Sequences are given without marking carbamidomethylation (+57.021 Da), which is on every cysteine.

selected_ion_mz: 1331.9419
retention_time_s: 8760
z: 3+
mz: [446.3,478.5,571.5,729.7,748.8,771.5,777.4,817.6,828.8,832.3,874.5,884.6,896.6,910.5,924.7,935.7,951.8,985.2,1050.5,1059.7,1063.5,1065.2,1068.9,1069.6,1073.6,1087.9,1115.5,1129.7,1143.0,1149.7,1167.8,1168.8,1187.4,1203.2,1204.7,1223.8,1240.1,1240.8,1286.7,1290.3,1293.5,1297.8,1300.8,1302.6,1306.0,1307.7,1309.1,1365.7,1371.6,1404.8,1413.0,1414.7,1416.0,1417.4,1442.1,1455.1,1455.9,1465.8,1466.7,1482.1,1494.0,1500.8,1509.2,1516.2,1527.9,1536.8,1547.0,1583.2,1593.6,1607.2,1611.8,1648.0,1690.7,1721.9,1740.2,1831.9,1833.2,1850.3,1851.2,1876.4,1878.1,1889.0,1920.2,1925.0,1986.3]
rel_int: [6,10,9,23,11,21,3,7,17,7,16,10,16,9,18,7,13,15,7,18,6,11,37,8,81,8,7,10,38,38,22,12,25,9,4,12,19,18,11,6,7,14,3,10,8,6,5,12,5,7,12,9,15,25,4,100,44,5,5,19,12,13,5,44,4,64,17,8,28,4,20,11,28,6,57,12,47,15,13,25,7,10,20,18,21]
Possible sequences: {"GSWSVVCFYPADFSFVCPTELEDLQNQYEELQK[Label:13C(6)15N(2)]": "favoured, 65%"}
Fragment ions: 1455.1 y24^2+, 1516.2 b26-18^2+, 1187.4 y9, 1920.2 b32^2+, 1240.1 y20^2+, 1290.3 b22^2+

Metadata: The sample was prepared from Staphylococcus aureus subsp. aureus str. Newman. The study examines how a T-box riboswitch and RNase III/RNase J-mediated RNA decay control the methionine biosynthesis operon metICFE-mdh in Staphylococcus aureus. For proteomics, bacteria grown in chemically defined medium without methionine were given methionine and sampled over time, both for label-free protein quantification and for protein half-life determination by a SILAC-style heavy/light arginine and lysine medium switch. The digesting enzyme was trypsin. Tandem mass spectra were obtained by CID. The fragment scans are low resolution (about ±0.5 m/z).